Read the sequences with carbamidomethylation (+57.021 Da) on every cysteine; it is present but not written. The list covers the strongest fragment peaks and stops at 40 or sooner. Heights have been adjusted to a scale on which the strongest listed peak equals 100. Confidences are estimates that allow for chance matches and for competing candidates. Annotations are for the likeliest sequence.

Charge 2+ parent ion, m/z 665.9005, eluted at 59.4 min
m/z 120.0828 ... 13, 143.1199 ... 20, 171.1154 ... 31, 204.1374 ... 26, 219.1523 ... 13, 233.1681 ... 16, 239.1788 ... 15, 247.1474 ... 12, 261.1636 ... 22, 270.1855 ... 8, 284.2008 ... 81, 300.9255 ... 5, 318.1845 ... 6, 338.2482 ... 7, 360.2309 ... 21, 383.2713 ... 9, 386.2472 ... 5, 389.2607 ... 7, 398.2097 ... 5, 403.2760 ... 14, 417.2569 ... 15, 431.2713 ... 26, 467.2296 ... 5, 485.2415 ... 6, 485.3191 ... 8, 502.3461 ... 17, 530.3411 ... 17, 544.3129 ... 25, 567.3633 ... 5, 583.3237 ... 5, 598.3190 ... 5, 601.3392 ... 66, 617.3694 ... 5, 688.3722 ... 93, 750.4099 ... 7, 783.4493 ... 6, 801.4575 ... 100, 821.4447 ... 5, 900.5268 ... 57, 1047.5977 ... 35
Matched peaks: 204.1374 y2, 360.2309 y4, 544.3129 y6, 601.3392 y7, 688.3722 y8, 801.4575 y9, 900.5268 y10, 1047.5977 y11, 171.1154 b2, 284.2008 b3, 431.2713 b4, 530.3411 b5, 583.3237 y7-H2O, 783.4493 y9-H2O, 143.1199 a2, 403.2760 a4, 502.3461 a5, 219.1523 internal-FV-CO, 233.1681 internal-LF-CO, 247.1474 internal-FV, 261.1636 internal-LF, 398.2097 internal-PSGVG, 120.0828 imm(F)
Shortlist:
1. GLLFVLSGPSGVGK | 99%
Formula: C62H103N15O17; Calculated monoisotopic mass: 1329.7656 Da; Precursor mass error: +15.6 ppm; Matched intensity: 85%; Backbone bonds with an ion: 9 of 13; Measured neutral mass: 1329.786 Da; Order not fixed by the main ion series: G1-L2, P9-S10, G11-V12, G13-K14

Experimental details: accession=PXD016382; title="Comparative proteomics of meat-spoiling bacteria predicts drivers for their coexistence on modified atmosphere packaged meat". The sample: material: bacterial cells; medium: meat simulation medium; time: exponential growth phase. The enzyme used for digestion was trypsin. Setup: Q Exactive HF-X, HCD.